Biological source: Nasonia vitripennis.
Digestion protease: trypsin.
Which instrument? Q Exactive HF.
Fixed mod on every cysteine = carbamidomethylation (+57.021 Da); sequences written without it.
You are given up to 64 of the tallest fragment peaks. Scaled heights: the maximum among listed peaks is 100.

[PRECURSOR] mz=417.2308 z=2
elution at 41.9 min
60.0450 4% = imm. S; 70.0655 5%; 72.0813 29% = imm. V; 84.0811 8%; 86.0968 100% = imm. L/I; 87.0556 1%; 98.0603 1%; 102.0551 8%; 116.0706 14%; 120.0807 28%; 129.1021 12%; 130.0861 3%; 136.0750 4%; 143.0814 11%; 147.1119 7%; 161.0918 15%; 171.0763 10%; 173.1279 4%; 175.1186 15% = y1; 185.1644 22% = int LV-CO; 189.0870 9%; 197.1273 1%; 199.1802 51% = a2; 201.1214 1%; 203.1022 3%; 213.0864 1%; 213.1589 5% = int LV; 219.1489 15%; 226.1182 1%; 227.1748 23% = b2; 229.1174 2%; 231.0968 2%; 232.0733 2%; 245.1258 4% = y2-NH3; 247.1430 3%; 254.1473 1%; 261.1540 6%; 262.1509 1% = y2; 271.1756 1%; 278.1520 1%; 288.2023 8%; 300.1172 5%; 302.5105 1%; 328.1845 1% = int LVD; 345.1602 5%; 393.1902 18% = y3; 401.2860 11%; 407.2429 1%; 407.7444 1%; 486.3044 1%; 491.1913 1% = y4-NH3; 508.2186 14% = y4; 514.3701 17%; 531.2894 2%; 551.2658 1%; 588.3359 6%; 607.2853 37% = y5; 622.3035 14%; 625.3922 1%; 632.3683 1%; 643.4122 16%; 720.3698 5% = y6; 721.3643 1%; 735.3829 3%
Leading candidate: ILVDMSR
Chance of being right: 99%
Calculated mass: 832.4477 Da
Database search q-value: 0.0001
Protein match: T-complex protein 1 subunit beta (A0A7M7LNN9)
Protein positions: 82-88
Protein's organism: Nasonia vitripennis
Neutral mass: 832.447 Da
Stretches of unproven order: none